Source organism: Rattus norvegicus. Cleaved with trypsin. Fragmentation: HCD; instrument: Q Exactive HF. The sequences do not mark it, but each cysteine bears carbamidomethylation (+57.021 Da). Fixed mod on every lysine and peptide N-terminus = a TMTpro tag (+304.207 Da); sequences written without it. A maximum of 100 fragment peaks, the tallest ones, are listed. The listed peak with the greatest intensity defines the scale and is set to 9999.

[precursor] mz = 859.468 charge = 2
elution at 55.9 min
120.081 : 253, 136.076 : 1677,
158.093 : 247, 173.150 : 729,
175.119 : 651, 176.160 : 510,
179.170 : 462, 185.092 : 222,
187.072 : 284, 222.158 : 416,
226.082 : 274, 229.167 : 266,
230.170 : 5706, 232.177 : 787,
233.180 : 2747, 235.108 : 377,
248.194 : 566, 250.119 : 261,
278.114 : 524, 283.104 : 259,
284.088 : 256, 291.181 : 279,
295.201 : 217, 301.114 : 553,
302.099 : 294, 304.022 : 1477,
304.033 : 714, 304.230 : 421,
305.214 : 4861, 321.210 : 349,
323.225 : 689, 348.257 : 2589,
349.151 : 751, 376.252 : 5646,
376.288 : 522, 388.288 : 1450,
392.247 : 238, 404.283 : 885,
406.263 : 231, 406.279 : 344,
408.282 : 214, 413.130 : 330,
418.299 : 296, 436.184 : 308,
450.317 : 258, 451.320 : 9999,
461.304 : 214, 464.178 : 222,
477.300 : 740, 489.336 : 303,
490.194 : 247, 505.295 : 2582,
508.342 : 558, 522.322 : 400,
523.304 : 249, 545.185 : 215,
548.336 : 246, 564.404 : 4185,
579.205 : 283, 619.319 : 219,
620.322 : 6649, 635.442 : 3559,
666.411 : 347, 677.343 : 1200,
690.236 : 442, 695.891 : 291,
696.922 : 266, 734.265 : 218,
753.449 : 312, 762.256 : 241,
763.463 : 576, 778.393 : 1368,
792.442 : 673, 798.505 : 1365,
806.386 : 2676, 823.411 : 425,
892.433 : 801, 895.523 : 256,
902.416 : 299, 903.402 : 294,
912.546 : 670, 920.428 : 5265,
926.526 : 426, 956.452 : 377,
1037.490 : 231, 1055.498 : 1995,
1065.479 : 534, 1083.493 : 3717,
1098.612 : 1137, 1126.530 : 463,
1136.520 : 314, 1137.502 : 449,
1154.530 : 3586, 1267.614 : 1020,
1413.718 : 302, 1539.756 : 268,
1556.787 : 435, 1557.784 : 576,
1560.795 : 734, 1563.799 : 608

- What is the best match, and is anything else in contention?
  * AEDGENYAIK: 0.99

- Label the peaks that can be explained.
  451.320,y1
564.404,y2
635.442,y3
798.505,y4
912.546,y5
1098.612,y7
376.252,b1
505.295,b2
620.322,b3
677.343,b4
806.386,b5
920.428,b6
1083.493,b7
1154.530,b8
1267.614,b9
895.523,y5-NH3
902.416,b6-H2O
903.402,b6-NH3
1065.479,b7-H2O
1136.520,b8-H2O
1137.502,b8-NH3
348.257,a1
477.300,a2
778.393,a5
892.433,a6
1055.498,a7
1126.530,a8
187.072,internal GE
235.108,internal YA
250.119,internal NY-CO
278.114,internal NY
283.104,internal GEN-H2O
284.088,internal EDG-H2O
301.114,internal GEN
302.099,internal EDG
349.151,internal NYA
464.178,internal GENY
136.076,Y immonium
305.214,tag ion

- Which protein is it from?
  Tubulin-specific chaperone A (Tbca, Q6PEC1), residues 42 to 51; number of other genes with the same peptide: 1.

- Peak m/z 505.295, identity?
  The peak at m/z 505.295 is assigned to b2, which represents the first 2 residues (AE), charge 1+.

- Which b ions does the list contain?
  b1, b2, b3, b4, b5, b6, b7, b8 and b9.

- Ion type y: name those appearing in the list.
  y1, y2, y3, y4, y5 and y7.